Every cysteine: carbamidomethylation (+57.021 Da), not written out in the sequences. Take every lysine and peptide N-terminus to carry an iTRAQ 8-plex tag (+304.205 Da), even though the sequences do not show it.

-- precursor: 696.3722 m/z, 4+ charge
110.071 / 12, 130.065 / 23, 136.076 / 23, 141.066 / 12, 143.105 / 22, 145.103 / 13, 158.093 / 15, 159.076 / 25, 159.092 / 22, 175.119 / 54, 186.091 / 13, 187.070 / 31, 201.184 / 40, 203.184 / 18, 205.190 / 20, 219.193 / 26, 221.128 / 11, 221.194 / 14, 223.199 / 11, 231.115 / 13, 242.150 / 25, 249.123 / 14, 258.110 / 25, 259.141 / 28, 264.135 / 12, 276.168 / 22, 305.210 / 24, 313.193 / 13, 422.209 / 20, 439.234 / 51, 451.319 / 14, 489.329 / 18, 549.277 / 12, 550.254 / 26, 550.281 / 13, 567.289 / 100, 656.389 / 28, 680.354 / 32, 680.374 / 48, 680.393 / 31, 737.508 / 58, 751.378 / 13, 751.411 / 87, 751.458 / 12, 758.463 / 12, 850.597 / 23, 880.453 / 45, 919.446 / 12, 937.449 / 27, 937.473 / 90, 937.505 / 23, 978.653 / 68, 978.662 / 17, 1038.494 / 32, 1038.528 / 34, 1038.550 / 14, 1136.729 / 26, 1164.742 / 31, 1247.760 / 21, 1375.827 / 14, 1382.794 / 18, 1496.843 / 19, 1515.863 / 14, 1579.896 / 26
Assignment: KLQWM(ox)AGGTFTGEALQYTR
Reliability: high
Monoisotopic mass: 2781.4733 Da | Source protein: VWFA domain-containing protein (COL6A1, A0ABI8AFY4) | Location: 693-711 | Protein's organism: Felis catus | Measured neutral mass: 2781.460 Da
Peak identities: [(136.076, "imm Y"), (141.066, "int. GT-H2O"), (158.093, "y1-NH3"), (159.076, "int. GT"), (159.092, "imm W"), (175.119, "y1"), (187.070, "int. GE"), (221.128, "int. TF-CO"), (231.115, "int. TF-H2O"), (242.150, "int. LQ"), (249.123, "int. TF"), (258.110, "int. GEA"), (259.141, "y2-NH3"), (276.168, "y2"), (305.210, "cleaved tag"), (422.209, "y3-NH3"), (439.234, "y3"), (549.277, "y4-H2O"), (550.254, "y4-NH3"), (567.289, "y4"), (656.389, "b5²⁺"), (680.374, "y5"), (737.508, "b1"), (751.411, "y6"), (850.597, "b2"), (880.453, "y7"), (937.473, "y8"), (978.653, "b3"), (1038.528, "y9"), (1164.742, "b4"), (1375.827, "b7-CH4SO"), (1382.794, "b6"), (1496.843, "b8"), (1579.896, "b9-H2O")]

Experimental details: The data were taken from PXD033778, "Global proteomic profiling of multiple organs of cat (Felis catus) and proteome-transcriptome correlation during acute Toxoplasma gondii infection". The analysed material came from Felis catus. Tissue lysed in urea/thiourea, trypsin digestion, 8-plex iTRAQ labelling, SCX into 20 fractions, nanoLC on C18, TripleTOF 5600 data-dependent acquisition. The sample: time: 7 days post-infection. The proteins underwent trypsin digestion. The instrument was TripleTOF 5600.